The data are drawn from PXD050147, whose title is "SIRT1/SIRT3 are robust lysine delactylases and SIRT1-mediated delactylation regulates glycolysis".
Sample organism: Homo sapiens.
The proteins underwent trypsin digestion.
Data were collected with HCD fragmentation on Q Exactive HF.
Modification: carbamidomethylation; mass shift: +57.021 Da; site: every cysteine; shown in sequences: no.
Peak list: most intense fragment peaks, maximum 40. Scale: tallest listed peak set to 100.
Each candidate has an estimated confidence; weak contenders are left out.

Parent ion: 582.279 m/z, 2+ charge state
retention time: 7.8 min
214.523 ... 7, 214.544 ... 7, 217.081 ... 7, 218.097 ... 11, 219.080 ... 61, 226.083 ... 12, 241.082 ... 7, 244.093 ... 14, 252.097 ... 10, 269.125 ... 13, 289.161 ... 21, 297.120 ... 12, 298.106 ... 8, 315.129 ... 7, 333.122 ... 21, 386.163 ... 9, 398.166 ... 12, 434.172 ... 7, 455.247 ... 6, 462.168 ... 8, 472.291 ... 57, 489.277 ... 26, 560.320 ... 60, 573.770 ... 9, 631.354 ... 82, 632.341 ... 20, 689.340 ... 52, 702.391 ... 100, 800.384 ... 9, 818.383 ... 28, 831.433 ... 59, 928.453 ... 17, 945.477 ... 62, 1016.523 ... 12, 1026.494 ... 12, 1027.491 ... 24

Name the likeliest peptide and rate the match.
{"M[Oxidation]ANEAAAK[Lactyl]NR": 0.90}

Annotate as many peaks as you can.
289.16 [y2], 489.28 [y3], 560.32 [y4], 631.35 [y5], 702.39 [y6], 831.43 [y7], 945.48 [y8], 1016.52 [y9], 219.08 [b2], 333.12 [b3], 462.17 [b4], 928.45 [y8-NH3], 269.13 [b3-CH4SO], 398.17 [b4-CH4SO], 434.17 [a4], 573.77 [precursor-NH3++], 226.08 [internal-NE-H2O], 244.09 [internal-NE], 297.12 [internal-ANE-H2O], 315.13 [internal-ANE]

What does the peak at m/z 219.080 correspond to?
The identity of the m/z 219.080 peak is b2: the first 2 residues (MA), charge 1+.

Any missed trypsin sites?
Zero missed sites.